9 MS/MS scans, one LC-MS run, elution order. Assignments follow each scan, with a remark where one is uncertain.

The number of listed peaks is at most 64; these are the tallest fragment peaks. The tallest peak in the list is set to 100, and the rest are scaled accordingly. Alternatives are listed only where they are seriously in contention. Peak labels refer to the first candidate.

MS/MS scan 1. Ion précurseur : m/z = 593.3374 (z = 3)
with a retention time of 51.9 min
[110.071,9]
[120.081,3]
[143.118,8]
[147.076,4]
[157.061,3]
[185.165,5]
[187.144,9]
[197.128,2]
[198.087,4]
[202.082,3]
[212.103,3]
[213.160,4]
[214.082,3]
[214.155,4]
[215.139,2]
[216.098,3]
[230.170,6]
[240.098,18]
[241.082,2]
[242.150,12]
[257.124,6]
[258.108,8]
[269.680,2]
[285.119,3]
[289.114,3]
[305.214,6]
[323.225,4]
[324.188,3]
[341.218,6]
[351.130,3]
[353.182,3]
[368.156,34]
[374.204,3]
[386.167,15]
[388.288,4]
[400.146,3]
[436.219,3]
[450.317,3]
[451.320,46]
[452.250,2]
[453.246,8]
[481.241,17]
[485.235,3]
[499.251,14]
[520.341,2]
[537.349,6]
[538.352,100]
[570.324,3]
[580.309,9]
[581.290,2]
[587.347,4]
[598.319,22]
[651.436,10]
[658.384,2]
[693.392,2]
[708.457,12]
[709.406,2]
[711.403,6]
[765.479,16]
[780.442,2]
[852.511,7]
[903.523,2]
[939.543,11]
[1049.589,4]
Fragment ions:
451.320	y1 +K(tmtpro)
538.352	y2 +S
269.680	y2^2
651.436	y3 +L
708.457	y4 +G
765.479	y5 +G
852.511	y6 +S
939.543	y7 +S
258.108	b2 +EQ
386.167	b3 +Q
499.251	b4 +I
598.319	b5 +V
711.403	b6 +I
520.341	y2-H2O
1049.589	y8-H2O
240.098	b2-H2O
241.082	b2-NH3
368.156	b3-H2O
481.241	b4-H2O
580.309	b5-H2O
581.290	b5-NH3
693.392	b6-H2O
570.324	a5
185.165	int IV-CO
198.087	int QS-H2O
202.082	int SGG
213.160	int IV
214.155	int QI-CO
216.098	int QS
242.150	int QI
257.124	int QQ
289.114	int SSGG
341.218	int QIV
305.214	whole tag
Matches:
* EQQIVIQSSGGLSK(tmtpro) 99%
Matched intensity: 79%
Measured neutral mass: 1776.990 Da

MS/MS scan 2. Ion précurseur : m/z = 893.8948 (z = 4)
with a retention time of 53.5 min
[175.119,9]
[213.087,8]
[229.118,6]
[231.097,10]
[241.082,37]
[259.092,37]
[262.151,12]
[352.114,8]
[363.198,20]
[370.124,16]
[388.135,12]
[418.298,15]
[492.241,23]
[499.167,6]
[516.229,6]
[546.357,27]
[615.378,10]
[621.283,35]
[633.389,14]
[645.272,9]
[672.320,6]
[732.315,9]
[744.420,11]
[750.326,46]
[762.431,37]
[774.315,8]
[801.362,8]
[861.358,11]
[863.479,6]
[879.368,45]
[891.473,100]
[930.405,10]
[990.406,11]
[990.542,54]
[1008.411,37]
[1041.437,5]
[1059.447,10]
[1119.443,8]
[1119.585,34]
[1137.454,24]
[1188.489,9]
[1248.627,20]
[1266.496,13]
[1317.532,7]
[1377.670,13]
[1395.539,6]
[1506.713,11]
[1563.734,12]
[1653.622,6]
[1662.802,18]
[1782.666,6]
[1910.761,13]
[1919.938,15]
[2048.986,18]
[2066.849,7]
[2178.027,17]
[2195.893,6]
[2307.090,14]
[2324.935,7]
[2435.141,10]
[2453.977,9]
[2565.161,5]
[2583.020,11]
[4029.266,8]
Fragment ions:
175.119	y1 +R
262.151	y2 +S
363.198	y3 +T
492.241	y4 +E
621.283	y5 +E
750.326	y6 +E
879.368	y7 +E
1008.411	y8 +E
1137.454	y9 +E
1266.496	y10 +E
1395.539	y11 +E
1653.622	y13 +EE
1782.666	y14 +E
1919.938	b14
2048.986	b15 +E
2178.027	b16 +E
2565.161	b19 +EEE
732.315	y6-H2O
861.358	y7-H2O
990.406	y8-H2O
1119.443	y9-H2O
370.124	int EEE-H2O
388.135	int EEE
Matches:
* LQSEEVEEEEGVK(tmtpro)EEEEEEEEEEETSR 99%
Matched intensity: 38%
Measured neutral mass: 3571.550 Da

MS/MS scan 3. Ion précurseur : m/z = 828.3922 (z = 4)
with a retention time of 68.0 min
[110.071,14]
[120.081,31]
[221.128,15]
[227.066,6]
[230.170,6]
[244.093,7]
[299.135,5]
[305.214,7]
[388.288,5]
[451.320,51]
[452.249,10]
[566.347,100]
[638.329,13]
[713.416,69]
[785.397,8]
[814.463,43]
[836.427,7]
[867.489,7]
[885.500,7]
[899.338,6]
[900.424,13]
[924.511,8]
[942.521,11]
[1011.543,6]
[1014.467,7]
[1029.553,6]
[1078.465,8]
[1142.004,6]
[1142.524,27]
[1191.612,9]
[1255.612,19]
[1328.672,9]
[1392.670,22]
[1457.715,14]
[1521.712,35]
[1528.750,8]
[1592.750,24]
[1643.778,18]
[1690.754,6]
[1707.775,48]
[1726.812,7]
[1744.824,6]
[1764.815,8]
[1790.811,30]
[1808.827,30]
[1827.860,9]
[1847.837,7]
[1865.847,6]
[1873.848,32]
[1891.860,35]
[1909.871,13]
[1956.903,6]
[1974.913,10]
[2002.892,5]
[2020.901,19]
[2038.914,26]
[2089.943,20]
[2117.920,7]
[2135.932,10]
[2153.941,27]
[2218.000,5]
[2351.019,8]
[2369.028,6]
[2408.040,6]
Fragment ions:
451.320	y1 +K(tmtpro)
566.347	y2 +D
713.416	y3 +F
814.463	y4 +T
885.500	y5 +A
942.521	y6 +G
1029.553	y7 +S
452.249	b1 +(tmtpro)-M(ox)
638.329	b2 +W
785.397	b3 +F
900.424	b4 +D
1014.467	b5 +N
1142.524	b6 +Q
1255.612	b7 +I
1392.670	b8 +H
1521.712	b9 +E
1592.750	b10 +A
1707.775	b11 +D
1808.827	b12 +T
1909.871	b13 +T
2038.914	b14 +E
2153.941	b15 +D
2369.028	b17 +QS
867.489	y5-H2O
924.511	y6-H2O
1011.543	y7-H2O
836.427	b4-CH4SO
1191.612	b7-CH4SO
1328.672	b8-CH4SO
1457.715	b9-CH4SO
1528.750	b10-CH4SO
1643.778	b11-CH4SO
1690.754	b11-NH3
1744.824	b12-CH4SO
1790.811	b12-H2O
1891.860	b13-H2O
1974.913	b14-CH4SO
2020.901	b14-H2O
2089.943	b15-CH4SO
2135.932	b15-H2O
2218.000	b16-CH4SO
2351.019	b17-H2O
2408.040	b18-H2O
244.093	int DQ
110.071	immonium H
120.081	immonium F
305.214	whole tag
Matches:
* (tmtpro)-M(ox)WFDNQIHEADTTEDQSGATFDK(tmtpro) 70%
* (tmtpro)-MW(ox)FDNQIHEADTTEDQSGATFDK(tmtpro) 30%
Localization is not certain.
Measured neutral mass: 3309.540 Da

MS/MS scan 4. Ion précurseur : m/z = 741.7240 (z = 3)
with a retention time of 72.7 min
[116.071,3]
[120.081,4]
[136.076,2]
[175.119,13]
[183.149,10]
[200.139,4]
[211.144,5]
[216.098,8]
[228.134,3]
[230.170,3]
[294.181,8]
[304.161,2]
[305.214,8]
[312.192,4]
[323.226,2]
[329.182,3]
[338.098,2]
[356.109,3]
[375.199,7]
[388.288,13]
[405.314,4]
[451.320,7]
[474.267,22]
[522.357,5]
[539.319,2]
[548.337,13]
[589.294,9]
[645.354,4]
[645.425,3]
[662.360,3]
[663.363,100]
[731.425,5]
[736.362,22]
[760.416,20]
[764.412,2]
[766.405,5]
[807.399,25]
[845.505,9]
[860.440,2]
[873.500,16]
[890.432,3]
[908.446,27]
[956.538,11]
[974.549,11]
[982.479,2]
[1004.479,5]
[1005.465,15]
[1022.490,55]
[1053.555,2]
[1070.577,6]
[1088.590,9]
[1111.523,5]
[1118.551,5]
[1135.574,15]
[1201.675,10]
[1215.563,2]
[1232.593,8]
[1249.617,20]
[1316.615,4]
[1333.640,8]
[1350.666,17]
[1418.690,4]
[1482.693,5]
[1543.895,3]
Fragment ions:
175.119	y1 +R
304.161	y2 +E
375.199	y3 +A
474.267	y4 +V
589.294	y5 +D
736.362	y6 +F
807.399	y7 +A
908.446	y8 +T
1022.490	y9 +N
1135.574	y10 +L
1249.617	y11 +N
1350.666	y12 +T
548.337	b2 +K(tmtpro)D
663.363	b3 +D
760.416	b4 +P
873.500	b5 +L
974.549	b6 +T
1088.590	b7 +N
1201.675	b8 +L
890.432	y8-H2O
1004.479	y9-H2O
1005.465	y9-NH3
1118.551	y10-NH3
1232.593	y11-NH3
1333.640	y12-NH3
645.354	b3-H2O
956.538	b6-H2O
1070.577	b7-H2O
405.314	a1
845.505	a5
183.149	int PL-CO
200.139	int NL-CO
211.144	int PL
216.098	int TN
228.134	int NL
294.181	int PLT-H2O
312.192	int PLT
329.182	int LTN
539.319	int PLTNL
120.081	immonium F
305.214	whole tag
Matches:
* K(tmtpro)DDPLTNLNTAFDVAER 99%
Matched intensity: 86%
Measured neutral mass: 2222.150 Da

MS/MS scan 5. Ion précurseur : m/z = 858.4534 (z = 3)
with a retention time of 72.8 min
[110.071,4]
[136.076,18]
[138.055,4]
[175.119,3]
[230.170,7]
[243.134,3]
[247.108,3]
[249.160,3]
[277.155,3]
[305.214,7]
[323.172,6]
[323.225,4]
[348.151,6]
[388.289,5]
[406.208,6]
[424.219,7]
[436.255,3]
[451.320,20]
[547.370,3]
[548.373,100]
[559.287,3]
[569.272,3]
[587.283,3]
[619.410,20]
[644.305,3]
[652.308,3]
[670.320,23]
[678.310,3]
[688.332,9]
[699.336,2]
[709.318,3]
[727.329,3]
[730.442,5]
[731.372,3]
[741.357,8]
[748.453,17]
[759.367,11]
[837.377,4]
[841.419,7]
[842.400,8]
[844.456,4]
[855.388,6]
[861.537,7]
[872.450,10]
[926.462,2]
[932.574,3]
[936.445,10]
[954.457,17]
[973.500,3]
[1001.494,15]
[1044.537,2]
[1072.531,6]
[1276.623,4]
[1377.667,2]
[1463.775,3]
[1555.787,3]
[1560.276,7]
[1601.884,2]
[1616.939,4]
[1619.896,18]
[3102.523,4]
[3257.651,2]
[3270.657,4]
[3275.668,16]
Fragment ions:
451.320	y1 +K(tmtpro)
548.373	y2 +P
619.410	y3 +A
748.453	y4 +E
861.537	y5 +I
932.574	y6 +A
1619.896	y13
277.155	b2 +LY
727.329	b6
855.388	b7 +Q
954.457	b8 +V
1276.623	b12
1377.667	b13 +T
730.442	y4-H2O
1601.884	y13-H2O
709.318	b6-H2O
837.377	b7-H2O
936.445	b8-H2O
249.160	a2
699.336	a6
926.462	a8
243.134	int IE
323.172	int PPGA
424.219	int PPGAT
587.283	int PPGATY
136.076	immonium Y
305.214	whole tag
Matches:
* LYTEGYQVPPGATYTAIEAPK(tmtpro) 99%
Matched intensity: 58%
Measured neutral mass: 2572.338 Da

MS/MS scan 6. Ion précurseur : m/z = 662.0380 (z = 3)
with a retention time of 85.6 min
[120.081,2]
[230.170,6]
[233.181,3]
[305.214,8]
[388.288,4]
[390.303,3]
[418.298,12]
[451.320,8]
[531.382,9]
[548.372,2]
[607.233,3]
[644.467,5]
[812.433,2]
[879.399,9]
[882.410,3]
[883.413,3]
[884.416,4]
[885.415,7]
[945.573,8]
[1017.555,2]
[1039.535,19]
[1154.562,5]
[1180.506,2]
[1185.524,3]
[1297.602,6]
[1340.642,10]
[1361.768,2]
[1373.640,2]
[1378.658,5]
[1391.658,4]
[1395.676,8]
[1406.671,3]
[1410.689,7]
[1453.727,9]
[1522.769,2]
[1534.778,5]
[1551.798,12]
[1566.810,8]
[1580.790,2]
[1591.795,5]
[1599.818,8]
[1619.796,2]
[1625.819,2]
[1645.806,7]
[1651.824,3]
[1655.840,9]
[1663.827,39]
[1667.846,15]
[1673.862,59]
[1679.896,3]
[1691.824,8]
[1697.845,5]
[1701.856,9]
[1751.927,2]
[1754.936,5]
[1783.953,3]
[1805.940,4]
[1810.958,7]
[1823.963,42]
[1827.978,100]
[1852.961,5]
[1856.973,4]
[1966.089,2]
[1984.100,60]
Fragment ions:
451.320	y1 +K(tmtpro)
1017.555	y6
1154.562	y7 +D(na)
1340.642	y8 +W
1453.727	y9 +I
1566.810	y10 +I
418.298	b1 +(tmtpro)-L
531.382	b2 +I
644.467	b3 +I
390.303	a1
1984.100	precursor
305.214	whole tag
Matches:
* (tmtpro)-LIIWDSYTTNK(tmtpro) with a sodium ion in place of a proton (+21.982 Da); the site is not settled 40%
Measured neutral mass: 1983.092 Da

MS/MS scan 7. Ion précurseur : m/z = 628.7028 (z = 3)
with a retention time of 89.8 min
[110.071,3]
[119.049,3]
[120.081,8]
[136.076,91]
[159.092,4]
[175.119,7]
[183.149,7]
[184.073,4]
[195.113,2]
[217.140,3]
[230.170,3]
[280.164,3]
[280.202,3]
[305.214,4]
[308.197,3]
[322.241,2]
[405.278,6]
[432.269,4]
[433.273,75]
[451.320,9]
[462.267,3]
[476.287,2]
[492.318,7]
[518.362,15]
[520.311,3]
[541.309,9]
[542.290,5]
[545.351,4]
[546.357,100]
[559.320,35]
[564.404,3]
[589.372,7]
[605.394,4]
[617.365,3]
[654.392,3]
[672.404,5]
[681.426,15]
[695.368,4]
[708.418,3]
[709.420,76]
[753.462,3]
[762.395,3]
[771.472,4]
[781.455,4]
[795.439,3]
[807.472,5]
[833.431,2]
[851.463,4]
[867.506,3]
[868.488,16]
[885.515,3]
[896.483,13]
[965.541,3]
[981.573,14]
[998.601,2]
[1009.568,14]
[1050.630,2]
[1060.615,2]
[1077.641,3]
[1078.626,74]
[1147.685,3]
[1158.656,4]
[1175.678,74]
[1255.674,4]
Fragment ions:
175.119	y1 +R
462.267	y4 +SLS
559.320	y5 +P
280.164	y5^2
672.404	y6 +L
771.472	y7 +V
868.488	y8 +N(-nh3)
981.573	y9 +I
1078.626	y10 +P
1175.678	y11 +P
433.273	b1 +(tmtpro)-Q
546.357	b2 +I
709.420	b3 +Y
541.309	y5-H2O
542.290	y5-NH3
654.392	y6-H2O
753.462	y7-H2O
851.463	y8-NH3
1060.615	y10-H2O
1158.656	y11-NH3
885.515	b5-H2O
998.601	b6-H2O
405.278	a1
518.362	a2
681.426	a3
195.113	int PP
308.197	int PPI
520.311	int PIN(-nh3)VL
617.365	int PPIN(-nh3)VL
136.076	immonium Y
305.214	whole tag
Matches:
* (tmtpro)-QIYPPIN(-nh3)VLPSLSR 75%
Measured neutral mass: 1883.087 Da

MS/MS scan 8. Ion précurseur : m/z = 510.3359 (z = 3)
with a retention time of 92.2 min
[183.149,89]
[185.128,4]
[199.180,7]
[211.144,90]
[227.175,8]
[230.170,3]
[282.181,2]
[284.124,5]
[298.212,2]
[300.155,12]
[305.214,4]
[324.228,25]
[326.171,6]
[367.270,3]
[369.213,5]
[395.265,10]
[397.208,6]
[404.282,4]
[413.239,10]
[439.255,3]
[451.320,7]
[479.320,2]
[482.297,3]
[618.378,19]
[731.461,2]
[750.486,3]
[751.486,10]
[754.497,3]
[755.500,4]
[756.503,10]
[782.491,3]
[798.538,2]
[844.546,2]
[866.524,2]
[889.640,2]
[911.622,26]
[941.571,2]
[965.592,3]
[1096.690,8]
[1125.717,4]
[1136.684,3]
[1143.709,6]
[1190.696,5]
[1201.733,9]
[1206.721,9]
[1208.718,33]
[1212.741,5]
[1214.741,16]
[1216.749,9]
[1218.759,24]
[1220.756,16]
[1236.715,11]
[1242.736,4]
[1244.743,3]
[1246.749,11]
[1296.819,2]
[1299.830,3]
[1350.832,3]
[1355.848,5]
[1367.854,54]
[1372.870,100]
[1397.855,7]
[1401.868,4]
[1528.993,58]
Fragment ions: -
Matches: none found
Measured neutral mass: 1527.986 Da

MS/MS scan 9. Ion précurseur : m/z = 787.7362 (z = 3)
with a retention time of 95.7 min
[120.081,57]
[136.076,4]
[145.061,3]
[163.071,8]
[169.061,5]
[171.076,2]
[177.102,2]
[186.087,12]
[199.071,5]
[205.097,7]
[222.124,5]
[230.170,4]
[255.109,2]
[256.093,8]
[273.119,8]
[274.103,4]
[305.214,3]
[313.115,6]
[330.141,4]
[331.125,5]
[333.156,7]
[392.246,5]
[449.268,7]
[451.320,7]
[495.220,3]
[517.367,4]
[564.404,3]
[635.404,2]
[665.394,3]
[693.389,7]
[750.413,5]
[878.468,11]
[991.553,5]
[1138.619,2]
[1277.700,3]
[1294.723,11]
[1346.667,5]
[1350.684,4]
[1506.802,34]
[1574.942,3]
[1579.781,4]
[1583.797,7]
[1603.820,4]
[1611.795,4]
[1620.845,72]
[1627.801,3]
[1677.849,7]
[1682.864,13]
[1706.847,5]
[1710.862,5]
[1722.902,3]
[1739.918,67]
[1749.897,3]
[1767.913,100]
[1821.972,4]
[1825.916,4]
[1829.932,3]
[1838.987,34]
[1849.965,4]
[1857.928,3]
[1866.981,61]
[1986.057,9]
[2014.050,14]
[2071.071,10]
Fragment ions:
163.071	y2 +SG
495.220	y5 +FGQ
1611.795	y14
392.246	b1 +(tmtpro)-S
449.268	b2 +G
693.389	b4 +PF
750.413	b5 +G
878.468	b6 +Q
991.553	b7 +I
1138.619	b8 +F
1294.723	b9 +R
1506.802	b11 +PD
1620.845	b12 +N
1767.913	b13 +F
1866.981	b14 +V
2014.050	b15 +F
2071.071	b16 +G
145.061	y2-H2O
273.119	y3-H2O
274.103	y3-NH3
330.141	y4-H2O
331.125	y4-NH3
1277.700	b9-NH3
1603.820	b12-NH3
1749.897	b13-H2O
1849.965	b14-NH3
665.394	a4
1739.918	a13
1838.987	a14
1986.057	a15
177.102	int FG-CO
186.087	int GQ
205.097	int FG
333.156	int FGQ
120.081	immonium F
305.214	whole tag
Matches:
* (tmtpro)-SGPFGQIFRPDNFVFGQSG 99%
Matched intensity: 82%
Measured neutral mass: 2360.187 Da
Termini: one end was not made by the enzyme

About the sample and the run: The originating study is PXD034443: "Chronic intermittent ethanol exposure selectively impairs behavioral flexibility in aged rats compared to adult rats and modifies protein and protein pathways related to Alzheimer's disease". The specimen is from Rattus norvegicus. Sample details: material: hippocampus; time: young adult (8 weeks old at start); tmt mix: ethanol gavage and water gavage rats; fraction: 18. Proteins were proteolysed with trypsin. Data acquired on Q Exactive HF.